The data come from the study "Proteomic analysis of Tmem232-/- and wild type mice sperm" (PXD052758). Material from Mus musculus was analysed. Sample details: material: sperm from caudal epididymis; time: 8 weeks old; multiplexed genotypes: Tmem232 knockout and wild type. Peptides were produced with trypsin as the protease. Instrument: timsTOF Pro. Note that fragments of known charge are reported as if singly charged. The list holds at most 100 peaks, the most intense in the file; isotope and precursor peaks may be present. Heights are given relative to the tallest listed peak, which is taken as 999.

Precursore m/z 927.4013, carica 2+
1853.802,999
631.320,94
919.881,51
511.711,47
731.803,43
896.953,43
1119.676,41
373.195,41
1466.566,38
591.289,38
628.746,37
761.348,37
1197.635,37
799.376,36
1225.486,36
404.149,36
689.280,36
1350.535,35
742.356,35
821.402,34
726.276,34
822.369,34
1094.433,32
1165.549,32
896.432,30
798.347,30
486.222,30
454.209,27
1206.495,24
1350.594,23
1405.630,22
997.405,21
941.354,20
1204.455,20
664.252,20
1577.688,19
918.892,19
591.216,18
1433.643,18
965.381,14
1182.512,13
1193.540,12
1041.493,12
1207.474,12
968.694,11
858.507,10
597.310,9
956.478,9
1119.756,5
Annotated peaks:
y5	631.320
y10	1350.594
b3 +MQI	373.195
b5 +MC(+57.02)	664.252
b8 +C(+57.02)RN	1094.433
b11 +EPL	1433.643
y6-H2O	742.356
y12-NH3	1577.688
b4-H2O	486.222
a11	1405.630
precursor-NH3^2+	918.892
precursor	1853.802
Ranking:
  MQIMC(+57.02)C(+57.02)RNEPLC(+57.02)NK (90%)
PTMs: carbamidomethylation on C5, carbamidomethylation on C6 and carbamidomethylation on C12
Error: +0.3 ppm
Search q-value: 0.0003
Source protein: Acrosomal protein SP-10 (Acrv1, P50289)
Position in protein: 247-260
Species: Mus musculus
Residues whose order the peaks leave open: M1-I3, C6-N8, P10-L11, C12-K14